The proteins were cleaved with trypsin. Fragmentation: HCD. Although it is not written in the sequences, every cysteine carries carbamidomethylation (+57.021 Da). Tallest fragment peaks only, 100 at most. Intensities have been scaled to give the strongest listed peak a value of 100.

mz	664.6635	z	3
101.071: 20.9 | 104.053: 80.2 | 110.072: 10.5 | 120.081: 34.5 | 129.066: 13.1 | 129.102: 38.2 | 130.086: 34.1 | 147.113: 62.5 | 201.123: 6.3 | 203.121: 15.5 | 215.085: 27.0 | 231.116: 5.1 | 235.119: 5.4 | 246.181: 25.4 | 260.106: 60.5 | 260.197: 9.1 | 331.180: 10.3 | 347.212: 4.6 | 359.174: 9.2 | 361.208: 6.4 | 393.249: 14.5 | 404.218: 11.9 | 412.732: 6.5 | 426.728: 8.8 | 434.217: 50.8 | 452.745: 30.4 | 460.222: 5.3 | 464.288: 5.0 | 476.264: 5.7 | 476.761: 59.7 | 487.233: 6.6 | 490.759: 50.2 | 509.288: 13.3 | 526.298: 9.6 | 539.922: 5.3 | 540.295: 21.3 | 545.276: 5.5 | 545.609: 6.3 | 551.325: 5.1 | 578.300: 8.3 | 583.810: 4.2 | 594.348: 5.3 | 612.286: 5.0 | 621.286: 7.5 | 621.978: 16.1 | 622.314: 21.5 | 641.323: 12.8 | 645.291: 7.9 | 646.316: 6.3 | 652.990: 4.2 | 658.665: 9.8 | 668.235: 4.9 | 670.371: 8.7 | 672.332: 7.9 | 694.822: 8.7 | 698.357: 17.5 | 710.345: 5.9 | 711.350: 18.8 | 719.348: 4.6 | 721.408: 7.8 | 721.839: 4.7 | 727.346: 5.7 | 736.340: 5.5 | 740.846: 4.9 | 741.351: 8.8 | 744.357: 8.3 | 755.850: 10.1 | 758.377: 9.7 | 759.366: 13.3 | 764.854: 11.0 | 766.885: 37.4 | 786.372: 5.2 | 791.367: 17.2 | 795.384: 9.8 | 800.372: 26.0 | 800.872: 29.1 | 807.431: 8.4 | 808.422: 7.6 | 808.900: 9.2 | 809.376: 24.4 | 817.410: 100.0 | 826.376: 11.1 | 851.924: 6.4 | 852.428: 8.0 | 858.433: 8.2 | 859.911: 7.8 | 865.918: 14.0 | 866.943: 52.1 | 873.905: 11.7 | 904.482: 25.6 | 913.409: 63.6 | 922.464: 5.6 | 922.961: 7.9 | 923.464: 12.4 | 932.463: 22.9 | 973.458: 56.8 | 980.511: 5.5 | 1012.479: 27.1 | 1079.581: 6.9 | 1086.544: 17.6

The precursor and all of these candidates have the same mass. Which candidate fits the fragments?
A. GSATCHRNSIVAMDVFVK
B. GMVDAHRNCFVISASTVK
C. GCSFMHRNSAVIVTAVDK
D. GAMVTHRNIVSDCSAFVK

Answer: D
Matched b and y ions per candidate: 5 for A, 4 for B, 3 for C and 28 for D.

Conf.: high
Peak assignments: 817.410 [y14++], 104.053 [immonium M], 913.409 [y8], 147.113 [y1], 260.106 [b3], 866.943 [y15++], 434.217 [b8++], 490.759 [b9++], 129.102 [y1-H2O], 766.885 [y13++], 120.081 [immonium F], 130.086 [y1-NH3], 800.872 [b15++ 13C], 1012.479 [y9], 800.372 [b15++], 246.181 [y2], 932.463 [y16++], 622.314 [y16+++ 13C], 540.295 [b10++], 101.071 [a2], 711.350 [y6], 698.357 [y12++], 791.367 [b15-H2O++], 621.978 [y16+++], 203.121 [MV-CO internal], 393.249 [y3], 129.066 [b2], 641.323 [b12++], 923.464 [y16-H2O++], 873.905 [b16++], 826.376 [y7], 764.854 [b14++], 110.072 [immonium H], 331.180 [a4], 755.850 [b14-H2O++], 658.665 [precursor-H2O+++], 758.377 [y13-NH3++], 359.174 [b4], 808.900 [y14-NH3++], 578.300 [y15+++], 858.433 [y15-NH3++], 1079.581 [b10], 201.123 [VT internal], 980.511 [b9], 460.222 [b5], 551.325 [y5], 231.116 [MV internal], 464.288 [y4], 583.810 [b11++]